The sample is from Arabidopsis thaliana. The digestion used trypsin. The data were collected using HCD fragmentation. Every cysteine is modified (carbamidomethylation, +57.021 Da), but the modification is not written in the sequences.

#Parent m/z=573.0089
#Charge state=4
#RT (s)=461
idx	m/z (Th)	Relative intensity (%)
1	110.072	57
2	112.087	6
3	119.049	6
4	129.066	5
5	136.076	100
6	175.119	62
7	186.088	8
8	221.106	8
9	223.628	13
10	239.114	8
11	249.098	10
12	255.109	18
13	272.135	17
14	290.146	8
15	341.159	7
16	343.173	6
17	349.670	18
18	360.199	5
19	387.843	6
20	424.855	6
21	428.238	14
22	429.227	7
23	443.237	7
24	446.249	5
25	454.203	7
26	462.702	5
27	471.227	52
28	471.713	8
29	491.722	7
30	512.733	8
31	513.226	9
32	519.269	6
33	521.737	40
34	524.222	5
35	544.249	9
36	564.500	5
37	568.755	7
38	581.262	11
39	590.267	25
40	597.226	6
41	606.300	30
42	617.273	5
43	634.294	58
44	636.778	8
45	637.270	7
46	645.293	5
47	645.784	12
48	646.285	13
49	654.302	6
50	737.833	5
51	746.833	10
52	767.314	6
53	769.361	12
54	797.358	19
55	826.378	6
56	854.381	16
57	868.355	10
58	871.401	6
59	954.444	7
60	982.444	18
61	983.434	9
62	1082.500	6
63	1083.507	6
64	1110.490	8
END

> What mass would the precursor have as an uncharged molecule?
The value is 2288.006 Da, the product of (m/z − 1.00728) and 4.

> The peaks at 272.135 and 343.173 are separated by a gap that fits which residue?
Observed 71.038, residue mass 71.037, matched to alanine (A).

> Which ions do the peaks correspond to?
110.072 [H immonium] | 112.087 [R-NH3 immonium] | 136.076 [Y immonium] | 175.119 [y1] | 186.088 [int(GQ)] | 221.106 [int(HT-H2O)] | 223.628 [y3++] | 239.114 [int(HT)] | 255.109 [b2-NH3] | 272.135 [b2] | 290.146 [y2] | 341.159 [y5-NH3++] | 343.173 [b3] | 349.670 [y5++] | 428.238 [y3-H2O] | 443.237 [a4] | 446.249 [y3] | 454.203 [b4-NH3] | 462.702 [y8-NH3++] | 471.227 [b4] | 491.722 [b8++] | 512.733 [y9-H2O++] | 513.226 [y9-NH3++] | 519.269 [int(RAQY)] | 521.737 [y9++] | 524.222 [int(HDRD)] | 544.249 [y4-NH3] | 568.755 [precursor-NH3++++] | 581.262 [y10-H2O++] | 590.267 [y10++] | 606.300 [a5] | 617.273 [b5-NH3] | 634.294 [b5] | 645.293 [y11-H2O++] | 645.784 [y11-NH3++] | 646.285 [y11-NH3++ M+1] | 654.302 [y11++] | 737.833 [y13-H2O++] | 746.833 [y13++] | 769.361 [a6] | 797.358 [b6] | 854.381 [b7] | 954.444 [a8] | 982.444 [b8] | 1082.500 [a9] | 1083.507 [a9 M+1] | 1110.490 [b9]

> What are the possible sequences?
DRAQYYGQQHTGGEHDRDR [firm]

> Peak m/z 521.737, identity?
m/z 521.737 corresponds to y9++, i.e. the last 9 residues (TGGEHDRDR), charge 2+.

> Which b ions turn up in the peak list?
b2, b3, b4, b5, b6, b7, b8 and b9.

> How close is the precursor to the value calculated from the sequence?
-0.1 ppm, based on a calculated m/z of 573.0090.